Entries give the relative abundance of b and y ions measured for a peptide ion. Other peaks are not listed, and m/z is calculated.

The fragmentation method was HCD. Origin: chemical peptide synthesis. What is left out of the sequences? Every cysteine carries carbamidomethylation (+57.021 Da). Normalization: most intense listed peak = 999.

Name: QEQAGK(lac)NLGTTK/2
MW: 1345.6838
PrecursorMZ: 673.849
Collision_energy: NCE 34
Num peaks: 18
147.1128 337 y(1)
248.1605 324 y(2)
258.1085 358 b(2)
349.2082 185 y(3)
386.1670 140 b(3)
406.2296 509 y(4)
417.2400 28 y(7) 2+
457.2041 26 b(4)
481.2693 28 y(9) 2+
514.2256 28 b(5)
519.3137 315 y(5)
633.3566 569 y(6)
833.4727 209 y(7)
890.4942 999 y(8)
961.5313 657 y(9)
1089.5898 314 y(10)
1200.5854 31 b(11)
1218.6324 50 y(11)

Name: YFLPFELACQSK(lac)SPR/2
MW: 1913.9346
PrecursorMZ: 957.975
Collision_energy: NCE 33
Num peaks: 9
175.1190 223 y(1)
272.1717 315 y(2)
311.1390 999 b(2)
359.2037 375 y(3)
424.2231 50 b(3)
559.3198 139 y(4)
646.3519 367 y(5)
774.4105 294 y(6)
802.9087 294 y(13) 2+

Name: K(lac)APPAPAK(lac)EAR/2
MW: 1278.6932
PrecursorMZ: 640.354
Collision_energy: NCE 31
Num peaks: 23
175.1190 24 y(1)
246.1561 52 y(2)
272.1605 71 b(2)
369.2133 38 b(3)
372.2060 64 y(6) 2+
375.1987 8 y(3)
407.7245 24 y(7) 2+
456.2509 127 y(8) 2+
466.2660 8 b(4)
504.7773 999 y(9) 2+
537.3031 4 b(5)
540.2958 2 y(10) 2+
553.2980 7 b(10) 2+
575.3148 6 y(4)
634.3559 1 b(6)
646.3519 7 y(5)
705.3930 2 b(7)
743.4046 106 y(6)
814.4418 25 y(7)
911.4945 152 y(8)
1008.5472 287 y(9)
1034.5516 2 b(9)
1079.5844 18 y(10)

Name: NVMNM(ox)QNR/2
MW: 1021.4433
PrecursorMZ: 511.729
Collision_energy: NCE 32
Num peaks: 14
175.1190 301 y(1)
214.1186 783 b(2)
282.6316 18 y(4) 2+
289.1619 129 y(2)
339.6530 20 y(5) 2+
345.1591 102 b(3)
405.1733 103 y(6) 2+
417.2205 128 y(3)
564.2559 234 y(4)
678.2988 562 y(5)
734.2960 14 b(6)
809.3393 999 y(6)
848.3389 6 b(7)
908.4077 26 y(7)

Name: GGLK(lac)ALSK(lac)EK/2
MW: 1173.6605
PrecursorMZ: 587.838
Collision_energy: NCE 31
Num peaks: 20
115.0502 43 b(2)
147.1128 202 y(1)
228.1343 172 b(3)
276.1554 91 y(2)
374.2160 16 y(6) 2+
428.2504 100 b(4)
474.2740 184 y(7) 2+
476.2715 211 y(3)
499.2875 182 b(5)
530.8160 34 y(8) 2+
559.3268 13 y(9) 2+
563.3035 485 y(4)
612.3715 13 b(6)
676.3876 475 y(5)
699.4036 55 b(7)
747.4247 999 y(6)
899.5197 6 b(8)
947.5408 301 y(7)
1028.5623 6 b(9)
1060.6249 9 y(8)